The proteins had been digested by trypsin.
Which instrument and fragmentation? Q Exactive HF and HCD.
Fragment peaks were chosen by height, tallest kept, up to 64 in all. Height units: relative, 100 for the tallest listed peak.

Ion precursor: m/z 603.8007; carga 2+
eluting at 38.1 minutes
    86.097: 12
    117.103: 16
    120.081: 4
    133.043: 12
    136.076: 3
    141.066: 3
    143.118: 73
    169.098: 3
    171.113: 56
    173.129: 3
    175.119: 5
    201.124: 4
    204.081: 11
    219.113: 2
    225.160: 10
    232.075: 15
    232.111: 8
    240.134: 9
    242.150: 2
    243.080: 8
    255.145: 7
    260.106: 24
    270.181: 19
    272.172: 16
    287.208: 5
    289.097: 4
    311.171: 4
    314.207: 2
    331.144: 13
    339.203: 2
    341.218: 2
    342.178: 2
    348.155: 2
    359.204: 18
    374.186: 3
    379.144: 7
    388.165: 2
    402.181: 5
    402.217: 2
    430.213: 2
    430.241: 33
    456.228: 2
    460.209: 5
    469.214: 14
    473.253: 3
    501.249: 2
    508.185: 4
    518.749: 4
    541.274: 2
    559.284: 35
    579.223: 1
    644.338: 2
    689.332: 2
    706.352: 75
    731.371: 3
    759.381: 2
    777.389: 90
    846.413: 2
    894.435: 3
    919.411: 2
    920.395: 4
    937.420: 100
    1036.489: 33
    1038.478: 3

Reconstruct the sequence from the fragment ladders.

Precursor m/z 603.8007 at 2+ works out to 1205.587 Da neutral mass.

Reading the y ions from the C-terminus, with water plus a proton (19.018) as the start:
y1 175.119: +156.101 = R
y2 272.172: +97.053 = P
y3 359.204: +87.032 = S
y4 430.241: +71.037 = A
y5 559.284: +129.043 = E
y6 706.352: +147.068 = F
y7 777.389: +71.037 = A
y8 937.420: +160.031 = C(+57.02)
y9 1036.489: +99.069 = V
Delta (MH+ - last y): 170.11 = a gap (could be A + V, or G + L/I, in either order)

The b series is read from the N-terminus and starts from a proton (1.007):
b2 171.113: +170.106 = a gap (could be A + V, or G + L/I, in either order)
b3 270.181: +99.068 = V
b4 430.213: +160.032 = C(+57.02)
b5 501.249: +71.036 = A

Reading, N- to C-terminus: <gap 170.106>VC(cam)AFEASPR (unresolved stretches are given as masses).

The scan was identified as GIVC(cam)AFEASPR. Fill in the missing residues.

Gap 170.106 -> GI (170.106)
The whole peptide comes to 1205.586 Da, against 1205.587 measured.

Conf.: 99%
Assigned peaks: 86.097: immonium L/I | 120.081: immonium F | 133.043: immonium C(cam) | 143.118: a2 | 171.113: b2 | 175.119: y1 | 204.081: internal-C(cam)A-CO | 219.113: internal-AF | 232.075: internal-C(cam)A | 232.111: internal-VC(cam)-CO | 255.145: y2-NH3 | 260.106: internal-VC(cam) | 270.181: b3 | 272.172: y2 | 331.144: internal-VC(cam)A | 342.178: y3-NH3 | 348.155: internal-AFE | 359.204: y3 | 379.144: internal-C(cam)AF | 402.217: a4 | 430.213: b4 | 430.241: y4 | 460.209: y8-H2O^2+ | 469.214: y8^2+ | 473.253: a5 | 501.249: b5 | 508.185: internal-C(cam)AFE | 518.749: y9^2+ | 541.274: y5-H2O | 559.284: y5 | 689.332: y6-NH3 | 706.352: y6 | 759.381: y7-H2O | 777.389: y7 | 919.411: y8-H2O | 920.395: y8-NH3 | 937.420: y8 | 1036.489: y9